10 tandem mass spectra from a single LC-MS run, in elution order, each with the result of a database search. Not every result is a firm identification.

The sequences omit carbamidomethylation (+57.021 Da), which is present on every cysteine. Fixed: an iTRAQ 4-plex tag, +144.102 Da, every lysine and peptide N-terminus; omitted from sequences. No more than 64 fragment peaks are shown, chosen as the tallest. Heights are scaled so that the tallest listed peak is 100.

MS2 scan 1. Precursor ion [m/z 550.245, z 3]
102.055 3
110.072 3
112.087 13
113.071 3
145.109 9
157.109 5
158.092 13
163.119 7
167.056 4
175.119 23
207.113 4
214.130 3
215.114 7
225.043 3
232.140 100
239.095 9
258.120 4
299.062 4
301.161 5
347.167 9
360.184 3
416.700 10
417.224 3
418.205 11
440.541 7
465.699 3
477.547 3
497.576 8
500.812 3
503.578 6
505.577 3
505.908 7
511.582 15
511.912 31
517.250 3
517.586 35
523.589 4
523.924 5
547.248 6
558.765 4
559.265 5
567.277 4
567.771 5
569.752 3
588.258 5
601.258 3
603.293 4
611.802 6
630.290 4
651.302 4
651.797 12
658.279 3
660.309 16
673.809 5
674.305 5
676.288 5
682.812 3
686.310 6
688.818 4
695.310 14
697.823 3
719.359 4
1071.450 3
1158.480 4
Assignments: y_1 +R 175.12, y_2 +G 232.14, y_3 +D 347.17, y_4 +A 418.21, y_5 +E 547.25, y_6 +E 676.29, y_7++ +R 416.70, y_1-H2O 157.11, y_1-NH3 158.09, y_2-H2O 214.13, y_2-NH3 215.11, y_6-H2O 658.28, y_8-NH3++ 465.70, b_5-H3PO4 719.36, b_5-H3PO4++ 360.18, b_8-H3PO4++ 567.28, b_10-H3PO4++ 660.31, b_11-H3PO4++ 688.82, p-H3PO4+++ 517.59, imm. E 102.06, imm. R-NH3 112.09, cleaved tag 145.11
Possible sequences:
1. S[+79.9663]FSRDREEADGR: strong, 85%
2. SFS[+79.9663]RDREEADGR: very weak, 10%
Too few site-determining ions to place the modification firmly.
Modified residues: phosphorylation on S1
Bond coverage: 7 of 11
Residues whose order the peaks leave open: S1-D5

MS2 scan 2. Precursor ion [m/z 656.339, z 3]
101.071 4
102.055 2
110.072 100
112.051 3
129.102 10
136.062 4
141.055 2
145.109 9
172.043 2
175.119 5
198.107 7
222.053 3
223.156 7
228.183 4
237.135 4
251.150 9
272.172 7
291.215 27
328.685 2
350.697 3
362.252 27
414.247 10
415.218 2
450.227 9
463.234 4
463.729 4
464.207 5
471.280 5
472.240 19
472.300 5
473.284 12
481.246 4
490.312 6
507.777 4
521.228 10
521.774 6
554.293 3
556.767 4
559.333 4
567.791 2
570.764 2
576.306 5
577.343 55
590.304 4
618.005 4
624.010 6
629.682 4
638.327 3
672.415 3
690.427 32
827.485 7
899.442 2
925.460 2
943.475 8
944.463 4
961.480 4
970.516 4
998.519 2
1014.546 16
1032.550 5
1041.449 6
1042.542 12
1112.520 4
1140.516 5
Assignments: y_1 +K 291.22, y_2 +A 362.25, y_3 +Q 490.31, y_4 +S 577.34, y_5 +L 690.43, y_6 +H 827.49, y_6++ 414.25, b_6++ 464.21, b_7 +N 1041.45, b_7++ 521.23, b_8 +V 1140.52, b_8++ 570.76, y_3-H2O 472.30, y_3-NH3 473.28, y_4-H2O 559.33, y_5-H2O 672.42, b_3-H3PO4 471.28, b_5-H3PO4++ 350.70, b_6-H3PO4++ 415.22, b_7-H3PO4 943.48, b_7-H3PO4++ 472.24, b_8-H3PO4 1042.54, b_8-H3PO4++ 521.77, b_9-H3PO4++ 590.30, a_8 1112.52, internal-HL-CO 223.16, internal-VH 237.14, internal-HL 251.15, imm. Q 101.07, imm. E 102.06, imm. H 110.07, cleaved tag 145.11
Possible sequences:
1. RTS[+79.9663]TQENVHLSQAK: weak, 55%
2. RT[+79.9663]STQENVHLSQAK: very weak, 25%
3. RTST[+79.9663]QENVHLSQAK: very weak, 20%
Too few site-determining ions to place the modification firmly.

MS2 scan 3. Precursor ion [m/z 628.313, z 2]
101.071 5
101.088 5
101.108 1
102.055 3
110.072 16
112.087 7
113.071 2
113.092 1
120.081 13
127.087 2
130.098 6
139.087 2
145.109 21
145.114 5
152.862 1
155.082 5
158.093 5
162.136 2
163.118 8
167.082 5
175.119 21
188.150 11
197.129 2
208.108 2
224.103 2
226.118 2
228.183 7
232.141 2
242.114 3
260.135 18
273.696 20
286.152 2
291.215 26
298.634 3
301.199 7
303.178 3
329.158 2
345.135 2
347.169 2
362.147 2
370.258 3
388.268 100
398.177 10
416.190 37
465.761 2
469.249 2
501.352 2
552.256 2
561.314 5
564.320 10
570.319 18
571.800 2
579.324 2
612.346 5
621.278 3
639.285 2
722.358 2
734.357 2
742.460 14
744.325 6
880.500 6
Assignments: y_1 +K 291.22, y_2 +P 388.27, y_3 +L 501.35, y_6 +PGS 742.46, b_1 +D 260.14, b_2 +S 347.17, y_2-H2O 370.26, b_2-H2O 329.16, b_3-H3PO4 416.19, a_1 232.14, p-H3PO4++ 579.32, internal-PG-CO 127.09, internal-PG 155.08, internal-PGS-H2O 224.10, internal-PGS 242.11, cleaved tag 145.11
Possible sequences:
1. DSS[+79.9663]PGSLPK: strong, 95%
2. DS[+79.9663]SPGSLPK: very weak, 5%
Too few site-determining ions to place the modification firmly.
Modified residues: phosphorylation on S3
Bond coverage: 6 of 8
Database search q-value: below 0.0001
Residues whose order the peaks leave open: P4-S6

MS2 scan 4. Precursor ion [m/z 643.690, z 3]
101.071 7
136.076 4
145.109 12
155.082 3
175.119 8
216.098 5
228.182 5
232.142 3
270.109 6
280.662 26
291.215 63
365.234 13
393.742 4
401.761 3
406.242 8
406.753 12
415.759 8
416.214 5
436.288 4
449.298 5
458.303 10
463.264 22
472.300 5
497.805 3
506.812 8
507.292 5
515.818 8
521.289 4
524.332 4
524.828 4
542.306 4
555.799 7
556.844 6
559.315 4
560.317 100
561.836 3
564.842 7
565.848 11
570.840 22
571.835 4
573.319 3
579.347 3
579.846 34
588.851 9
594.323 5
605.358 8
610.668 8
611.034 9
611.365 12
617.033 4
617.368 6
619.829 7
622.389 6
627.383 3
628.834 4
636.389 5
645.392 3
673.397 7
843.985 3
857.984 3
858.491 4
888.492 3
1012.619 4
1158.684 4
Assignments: y_1 +K 291.22, y_2 +D 406.24, y_3 +G 463.26, y_4 +P 560.32, y_4++ 280.66, y_5 +L 673.40, y_7 +SQ 888.49, b_6++ 521.29, b_8++ +SQ 628.83, y_4-H2O 542.31, b_4-H3PO4++ 365.23, b_5-H3PO4++ 415.76, b_6-H3PO4++ 472.30, b_7-H3PO4++ 515.82, b_7-H2O++ 555.80, b_8-H3PO4 1158.68, b_8-H3PO4++ 579.85, b_8-H2O++ 619.83, b_9-H3PO4++ 636.39, p-H3PO4+++ 611.03, internal-PG 155.08, internal-SQ 216.10, internal-PGD 270.11, imm. Q 101.07, cleaved tag 145.11, p-H3PO4+++ isotope 611.37
Possible sequences:
1. KRSS[+79.9663]TLSQLPGDK: moderate, 70%
2. KRS[+79.9663]STLSQLPGDK: very weak, 25%
Too few site-determining ions to place the modification firmly.

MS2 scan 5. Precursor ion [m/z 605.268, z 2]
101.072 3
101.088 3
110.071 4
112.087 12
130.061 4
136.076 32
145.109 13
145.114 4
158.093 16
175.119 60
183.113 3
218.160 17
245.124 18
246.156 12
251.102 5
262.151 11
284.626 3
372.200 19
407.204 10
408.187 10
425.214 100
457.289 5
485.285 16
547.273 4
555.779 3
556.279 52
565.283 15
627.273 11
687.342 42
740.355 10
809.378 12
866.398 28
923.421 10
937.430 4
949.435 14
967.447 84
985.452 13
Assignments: y_1 +R 175.12, y_2 +S 262.15, y_3 +Y 425.21, y_5 +SD 627.27, y_6 +L 740.36, b_1 +T 246.16, y_1-NH3 158.09, y_2-NH3 245.12, y_3-H2O 407.20, y_3-NH3 408.19, y_7-H3PO4 809.38, y_8-H3PO4 866.40, b_3-H3PO4 372.20, b_4-H3PO4 485.29, b_6-H3PO4 687.34, b_8-H3PO4 937.43, a_1 218.16, p-H3PO4++ 556.28, internal-YS 251.10, imm. R-NH3 112.09, imm. Y 136.08, cleaved tag 145.11
Possible sequences:
1. TGS[+79.9663]LSDYSR: very strong, 99%
Modified residues: phosphorylation on S3
Bond coverage: 6 of 8
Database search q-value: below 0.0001
Residues whose order the peaks leave open: G2-S3, S5-D6

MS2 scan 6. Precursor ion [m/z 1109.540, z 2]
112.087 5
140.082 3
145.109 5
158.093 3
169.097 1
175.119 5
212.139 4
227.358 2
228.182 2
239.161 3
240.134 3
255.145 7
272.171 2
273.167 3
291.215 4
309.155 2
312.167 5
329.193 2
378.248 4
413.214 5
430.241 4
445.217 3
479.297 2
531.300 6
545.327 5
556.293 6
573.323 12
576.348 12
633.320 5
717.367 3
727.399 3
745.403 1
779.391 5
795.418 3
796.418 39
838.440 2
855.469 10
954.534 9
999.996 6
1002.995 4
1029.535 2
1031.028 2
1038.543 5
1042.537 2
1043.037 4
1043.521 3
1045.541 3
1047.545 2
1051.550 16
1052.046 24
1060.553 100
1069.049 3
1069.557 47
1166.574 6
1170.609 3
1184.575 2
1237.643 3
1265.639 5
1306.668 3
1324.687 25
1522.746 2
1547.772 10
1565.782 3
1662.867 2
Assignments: y_1 +R 175.12, y_2 +P 272.17, y_3 +G 329.19, y_4 +T 430.24, y_9 855.47, y_10 +V 954.53, y_12 +SE 1170.61, y_14 +PG 1324.69, b_1 +Q 273.17, b_4 +GSR 573.32, b_6 +PG 727.40, y_1-NH3 158.09, y_2-NH3 255.15, y_3-NH3 312.17, y_4-NH3 413.21, y_9-NH3 838.44, y_14-H2O 1306.67, y_17-H3PO4 1547.77, b_4-NH3 556.29, b_7-H3PO4 796.42, b_11-H3PO4 1166.57, b_12-H3PO4 1265.64, b_12-H3PO4++ 633.32, b_14-H3PO4++ 717.37, a_4 545.33, p-H3PO4++ 1060.55, internal-PA 169.10, internal-PAA 240.13, imm. R-NH3 112.09, cleaved tag 145.11
Possible sequences:
1. QGSRPGS[+79.9663]PGSEVPAASVTGPR: very strong, 99%
Modified residues: phosphorylation on S7
Bond coverage: 11 of 20
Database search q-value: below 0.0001
Residues whose order the peaks leave open: G2-R4, P5-G6, P8-G9, S10-E11, P13-V17

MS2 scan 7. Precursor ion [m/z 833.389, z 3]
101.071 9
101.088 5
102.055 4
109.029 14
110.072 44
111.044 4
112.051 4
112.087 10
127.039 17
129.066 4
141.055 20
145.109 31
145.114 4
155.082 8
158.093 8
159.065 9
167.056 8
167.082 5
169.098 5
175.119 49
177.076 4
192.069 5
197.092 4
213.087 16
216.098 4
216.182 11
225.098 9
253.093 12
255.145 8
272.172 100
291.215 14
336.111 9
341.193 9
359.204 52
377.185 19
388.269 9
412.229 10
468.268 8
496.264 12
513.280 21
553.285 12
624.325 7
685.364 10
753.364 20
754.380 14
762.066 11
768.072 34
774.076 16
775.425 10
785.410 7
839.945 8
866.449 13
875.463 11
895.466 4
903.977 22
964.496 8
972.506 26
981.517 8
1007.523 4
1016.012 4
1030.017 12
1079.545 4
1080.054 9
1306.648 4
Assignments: y_1 +R 175.12, y_2 +P 272.17, b_2 +VD 359.20, b_3 +H 496.26, b_4 +G 553.29, b_5 +A 624.33, b_6 +E 753.36, b_6++ 377.19, b_7 +I 866.45, y_1-NH3 158.09, y_2-NH3 255.15, y_4-H3PO4 412.23, y_7-H3PO4 685.36, y_10-H3PO4++ 513.28, b_2-H2O 341.19, b_18-H3PO4++ 981.52, a_1 216.18, a_3 468.27, internal-GA 129.07, internal-DH-CO 225.10, internal-DH 253.09, imm. Q 101.07, imm. E 102.06, imm. H 110.07, imm. R-NH3 112.09, cleaved tag 145.11
Possible sequences:
1. VDHGAEIITQS[+79.9663]PSRSSVAS[+79.9663]PR: moderate, 80%
2. VDHGAEIIT[+79.9663]QSPSRSSVAS[+79.9663]PR: very weak, 15%
Too few site-determining ions to place the modification firmly.

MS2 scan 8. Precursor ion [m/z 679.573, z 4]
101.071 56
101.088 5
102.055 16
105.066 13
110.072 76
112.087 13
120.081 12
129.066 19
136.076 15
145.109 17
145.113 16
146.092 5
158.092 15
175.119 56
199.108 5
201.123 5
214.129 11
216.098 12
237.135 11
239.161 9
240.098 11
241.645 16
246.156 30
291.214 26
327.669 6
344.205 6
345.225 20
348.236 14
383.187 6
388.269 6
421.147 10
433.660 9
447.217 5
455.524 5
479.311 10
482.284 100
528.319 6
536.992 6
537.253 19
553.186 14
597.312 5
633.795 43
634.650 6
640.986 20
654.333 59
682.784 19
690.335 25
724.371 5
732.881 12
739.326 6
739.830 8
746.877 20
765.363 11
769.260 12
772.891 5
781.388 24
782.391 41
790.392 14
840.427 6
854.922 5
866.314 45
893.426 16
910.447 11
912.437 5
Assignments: y_1 +R 175.12, y_2 +A 246.16, y_3 +V 345.23, y_4 +H 482.28, y_4++ 241.65, y_5 +D 597.31, y_6 +G 654.33, y_6++ 327.67, y_7 +Q 782.39, y_8 +Q 910.45, b_10++ 682.78, b_10+++ 455.52, b_11++ +I 739.33, y_1-NH3 158.09, y_7-NH3 765.36, y_7-NH3++ 383.19, y_8-NH3 893.43, y_8-NH3++ 447.22, b_4-H3PO4 537.25, b_10-H3PO4++ 633.80, b_11-H3PO4++ 690.34, b_12-H3PO4++ 746.88, b_13-H3PO4++ 790.39, internal-LS 201.12, internal-SQ 216.10, internal-HV 237.14, imm. Q 101.07, imm. E 102.06, imm. H 110.07, imm. R-NH3 112.09, cleaved tag 145.11, b_11++ isotope 739.83
Possible sequences:
1. S[+79.9663]HGELSEERDILSQQQGDHVAR: very strong, 99%
Modified residues: phosphorylation on S1
Bond coverage: 10 of 21
Residues whose order the peaks leave open: S1-D10, L12-Q14

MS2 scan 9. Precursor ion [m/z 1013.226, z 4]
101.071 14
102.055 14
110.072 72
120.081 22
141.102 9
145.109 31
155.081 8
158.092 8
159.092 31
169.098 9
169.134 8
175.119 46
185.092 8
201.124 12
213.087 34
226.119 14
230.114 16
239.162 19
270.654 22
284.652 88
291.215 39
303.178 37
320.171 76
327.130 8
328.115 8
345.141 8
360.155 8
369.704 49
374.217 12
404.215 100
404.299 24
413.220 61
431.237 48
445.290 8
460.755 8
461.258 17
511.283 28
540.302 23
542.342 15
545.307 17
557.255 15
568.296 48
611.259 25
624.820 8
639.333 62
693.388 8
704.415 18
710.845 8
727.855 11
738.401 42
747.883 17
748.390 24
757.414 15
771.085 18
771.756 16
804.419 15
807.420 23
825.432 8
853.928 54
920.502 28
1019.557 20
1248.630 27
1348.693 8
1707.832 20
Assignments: y_1 +R 175.12, y_4 +KEQ 704.42, y_6++ +SE 460.76, y_7 +V 1019.56, y_9 +ND 1248.63, y_9++ 624.82, y_11++ +FV 747.88, y_13++ +PD 853.93, b_2 +AS 303.18, b_3 +A 374.22, b_4 +G 431.24, b_5 +H 568.30, b_5++ 284.65, b_6 +A 639.33, b_6++ 320.17, b_7 +V 738.40, b_7++ 369.70, b_8 +S 825.43, b_8++ 413.22, b_14++ 727.86, y_1-NH3 158.09, b_8-H2O 807.42, b_8-H2O++ 404.22, b_10-H2O++ 511.28, a_5 540.30, internal-DP-CO 185.09, internal-SI 201.12, internal-DP 213.09, internal-TQ 230.11, internal-TQD-H2O 327.13, internal-DPD 328.12, internal-TQD 345.14, internal-PDF 360.16, imm. Q 101.07, imm. E 102.06, imm. H 110.07, imm. F 120.08, imm. W 159.09, cleaved tag 145.11, y_11++ isotope 748.39
Possible sequences:
1. ASAGHAVSITQDDGGADDWETDPDFVNDVSEKEQR: strong, 90%
Modified residues: only the fixed ones
Bond coverage: 15 of 34
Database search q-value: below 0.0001
Residues whose order the peaks leave open: A1-S2, I9-G14, G15-D22, P23-D24, F25-V26, N27-D28, S30-E31, K32-Q34

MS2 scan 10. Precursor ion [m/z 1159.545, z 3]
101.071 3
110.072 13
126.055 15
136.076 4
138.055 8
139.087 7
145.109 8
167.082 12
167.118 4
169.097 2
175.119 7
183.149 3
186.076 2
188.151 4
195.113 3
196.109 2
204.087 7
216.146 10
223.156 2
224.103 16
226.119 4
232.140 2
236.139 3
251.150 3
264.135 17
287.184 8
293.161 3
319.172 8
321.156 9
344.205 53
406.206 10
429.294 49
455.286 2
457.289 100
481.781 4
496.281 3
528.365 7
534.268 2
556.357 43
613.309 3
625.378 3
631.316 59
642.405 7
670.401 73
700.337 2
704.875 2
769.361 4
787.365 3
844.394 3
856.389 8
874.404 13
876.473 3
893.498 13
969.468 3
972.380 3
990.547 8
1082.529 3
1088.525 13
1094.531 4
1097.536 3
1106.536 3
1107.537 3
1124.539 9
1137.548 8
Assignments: y_1 +R 175.12, y_2 +G 232.14, y_3 +S 319.17, y_4 +S 406.21, y_5 +Q 534.27, y_6 +P 631.32, y_9 +SSS[+79.9663] 972.38, b_1 +A 216.15, b_2 +A 287.18, b_3 +G 344.21, b_4 +L 457.29, b_5 +V 556.36, b_6 +N 670.40, b_10 1088.53, y_6-H2O 613.31, y_7-H3PO4 700.34, y_8-H3PO4 787.37, y_9-H3PO4 874.40, y_11-H3PO4 1124.54, y_20-H3PO4++ 1097.54, b_9-H3PO4 893.50, b_10-H3PO4 990.55, a_1 188.15, a_4 429.29, a_5 528.37, a_6 642.41, internal-PP-CO 167.12, internal-PP 195.11, internal-IH-CO 223.16, internal-PQ 226.12, internal-IH 251.15, imm. Q 101.07, imm. H 110.07, imm. Y 136.08, cleaved tag 145.11
Possible sequences:
1. AAGLVNPGS[+79.9663]PPPPTQQNQYIHISSS[+79.9663]PQSSGR: strong, 90%
Modified residues: phosphorylation on S9 and phosphorylation on S25
Bond coverage: 14 of 30
Residues whose order the peaks leave open: P7-P10, P11-I22, S23-S25

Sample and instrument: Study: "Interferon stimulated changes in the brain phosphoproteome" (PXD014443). Origin (species): Mus musculus. Sample conditions: material: primary astrocytes; extract: singly phosphorylated peptides; fraction: 2. Digest: trypsin. Source instrument: Q Exactive.